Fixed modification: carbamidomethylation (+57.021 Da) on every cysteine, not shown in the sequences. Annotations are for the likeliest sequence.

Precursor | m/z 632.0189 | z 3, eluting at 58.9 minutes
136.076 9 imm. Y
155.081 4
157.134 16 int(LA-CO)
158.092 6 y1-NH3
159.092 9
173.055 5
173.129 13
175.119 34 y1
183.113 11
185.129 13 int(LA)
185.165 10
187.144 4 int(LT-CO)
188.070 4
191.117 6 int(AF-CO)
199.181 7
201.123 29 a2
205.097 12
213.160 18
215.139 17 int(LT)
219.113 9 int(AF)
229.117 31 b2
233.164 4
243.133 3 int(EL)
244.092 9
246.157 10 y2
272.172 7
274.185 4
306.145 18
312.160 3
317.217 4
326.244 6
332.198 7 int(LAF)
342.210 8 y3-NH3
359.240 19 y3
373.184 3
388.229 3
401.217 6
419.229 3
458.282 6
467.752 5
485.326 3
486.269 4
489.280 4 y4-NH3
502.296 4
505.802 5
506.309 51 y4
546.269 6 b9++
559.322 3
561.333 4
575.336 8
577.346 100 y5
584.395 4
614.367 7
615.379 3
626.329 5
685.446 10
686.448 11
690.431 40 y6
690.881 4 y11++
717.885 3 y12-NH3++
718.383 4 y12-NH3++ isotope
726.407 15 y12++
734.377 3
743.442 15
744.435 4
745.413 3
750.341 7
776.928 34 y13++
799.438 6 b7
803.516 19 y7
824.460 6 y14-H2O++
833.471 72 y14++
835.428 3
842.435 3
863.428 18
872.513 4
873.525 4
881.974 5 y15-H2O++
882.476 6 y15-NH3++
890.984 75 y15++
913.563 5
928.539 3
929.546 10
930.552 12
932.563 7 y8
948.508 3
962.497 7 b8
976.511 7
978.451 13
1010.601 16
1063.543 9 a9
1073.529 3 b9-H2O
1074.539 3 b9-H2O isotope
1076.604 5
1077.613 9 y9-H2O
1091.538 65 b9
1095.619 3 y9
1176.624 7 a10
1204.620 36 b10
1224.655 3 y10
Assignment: IDLTAREYELLAFLAR (secure, 99%)
Modifications: none
Theoretical neutral mass: 1893.0360 Da
Precursor mass error: -0.6 ppm
Bonds covered: 15 of 15
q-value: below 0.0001
From protein: Two-component system response regulator (FRAAL6583, Q0RBI0)
Residues whose order the peaks leave open: none

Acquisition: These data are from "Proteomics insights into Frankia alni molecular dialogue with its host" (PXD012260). Sample: Frankia alni ACN14a. Conditions of this sample: strain: ACN14a. Proteolysis: trypsin. Instrument for these spectra: Q Exactive.